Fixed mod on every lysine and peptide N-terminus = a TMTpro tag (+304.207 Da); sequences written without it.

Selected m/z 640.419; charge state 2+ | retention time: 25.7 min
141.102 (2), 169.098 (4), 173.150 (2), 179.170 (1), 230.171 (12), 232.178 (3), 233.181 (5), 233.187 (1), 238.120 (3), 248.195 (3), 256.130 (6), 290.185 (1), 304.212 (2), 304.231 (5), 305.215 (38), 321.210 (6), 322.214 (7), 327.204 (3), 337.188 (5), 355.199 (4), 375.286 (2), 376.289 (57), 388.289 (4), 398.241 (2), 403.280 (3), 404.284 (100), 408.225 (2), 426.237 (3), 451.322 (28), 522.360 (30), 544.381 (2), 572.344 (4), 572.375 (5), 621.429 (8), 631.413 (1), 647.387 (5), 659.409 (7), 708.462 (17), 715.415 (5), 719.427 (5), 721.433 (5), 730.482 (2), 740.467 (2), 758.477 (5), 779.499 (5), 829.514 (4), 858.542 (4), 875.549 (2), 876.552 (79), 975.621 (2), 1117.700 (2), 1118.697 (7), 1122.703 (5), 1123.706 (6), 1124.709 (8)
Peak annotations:
internal PA-CO	141.102
internal PA	169.098
internal PAS-H2O	238.120
internal PAS	256.130
cleaved tag	305.215
internal PASV	355.199
a1+	376.289
b1+	404.284
internal PASVA	426.237
y1+	451.322
y2+	522.360
a3+	544.381
b3+	572.375
y3+	621.429
prec-H2O++	631.413
b4+	659.409
y4+	708.462
a5+	730.482
b5-H2O+	740.467
b5+	758.477
y5+	779.499
b6+	829.514
y6-H2O+	858.542
y6+	876.552
Leading candidate: VPASVAK
Posterior probability: 0.99
Lower-ranked matches: n/a
PTMs: only the fixed ones
Chemical formula: C46[13C]14H104N10[15N]4O15
Calculated mass: 1278.8157 Da
Share of listed intensity explained: 77%
From protein: Mitochondrial antiviral-signaling protein (Mavs, Q8VCF0)
Location: 340-346
Observed mass: 1278.823 Da

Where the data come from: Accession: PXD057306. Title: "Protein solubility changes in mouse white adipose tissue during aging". Source species: Mus musculus. The sample: run type: fraction series; material: white adipose tissue; fraction: basic pH reverse phase fraction 34. Protease: trypsin. Instrument = Q Exactive HF; fragmentation = HCD.